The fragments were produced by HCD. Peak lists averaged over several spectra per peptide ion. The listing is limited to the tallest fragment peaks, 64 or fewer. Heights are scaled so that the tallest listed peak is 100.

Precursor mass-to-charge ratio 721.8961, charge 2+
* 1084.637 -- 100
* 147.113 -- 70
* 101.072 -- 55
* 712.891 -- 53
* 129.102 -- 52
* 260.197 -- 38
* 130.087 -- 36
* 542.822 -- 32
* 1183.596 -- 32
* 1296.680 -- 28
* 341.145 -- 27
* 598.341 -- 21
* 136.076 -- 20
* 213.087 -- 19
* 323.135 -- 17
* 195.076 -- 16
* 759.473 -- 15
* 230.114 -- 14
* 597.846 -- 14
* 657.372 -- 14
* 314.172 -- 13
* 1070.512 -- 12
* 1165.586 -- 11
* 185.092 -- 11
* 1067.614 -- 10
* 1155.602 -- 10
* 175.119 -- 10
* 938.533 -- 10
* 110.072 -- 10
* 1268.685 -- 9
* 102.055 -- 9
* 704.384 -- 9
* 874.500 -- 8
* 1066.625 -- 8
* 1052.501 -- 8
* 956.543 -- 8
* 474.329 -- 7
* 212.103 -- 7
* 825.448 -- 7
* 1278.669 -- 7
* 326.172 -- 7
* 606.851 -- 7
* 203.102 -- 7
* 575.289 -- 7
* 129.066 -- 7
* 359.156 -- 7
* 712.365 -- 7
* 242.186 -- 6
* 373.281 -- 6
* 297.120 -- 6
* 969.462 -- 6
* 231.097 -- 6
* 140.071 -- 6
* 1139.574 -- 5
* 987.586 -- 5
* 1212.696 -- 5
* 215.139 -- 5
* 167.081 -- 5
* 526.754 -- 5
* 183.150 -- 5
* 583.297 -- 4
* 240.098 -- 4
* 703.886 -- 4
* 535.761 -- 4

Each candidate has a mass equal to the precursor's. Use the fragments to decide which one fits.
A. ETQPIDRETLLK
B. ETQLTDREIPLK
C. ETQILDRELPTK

The answer is A.

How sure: near certain, 99%
Matched peaks: 101.072: imm(Q); 102.055: a1; 129.102: y1-H2O; 130.087: y1-NH3; 147.113: y1; 203.102: a2; 212.103: internal TQ-H2O; 213.087: b2-H2O; 215.139: internal TL; 230.114: internal TQ; 231.097: b2; 242.186: y2-H2O; 260.197: y2; 326.172: internal PID; 341.145: b3-H2O; 359.156: b3; 373.281: y3; 474.329: y4; 526.754: b9-H2O(2+); 535.761: b9(2+); 542.822: y9(2+); 583.297: b10-H2O(2+); 597.846: y10-H2O(2+); 598.341: y10-NH3(2+); 606.851: y10(2+); 657.372: y11(2+); 712.365: internal PIDRET; 712.891: parent-H2O(2+); 759.473: y6; 874.500: y7; 969.462: b8; 987.586: y8; 1052.501: b9-H2O; 1066.625: y9-H2O; 1067.614: y9-NH3; 1070.512: b9; 1084.637: y9; 1155.602: a10; 1165.586: b10-H2O; 1183.596: b10; 1212.696: y10; 1268.685: a11; 1278.669: b11-H2O; 1296.680: b11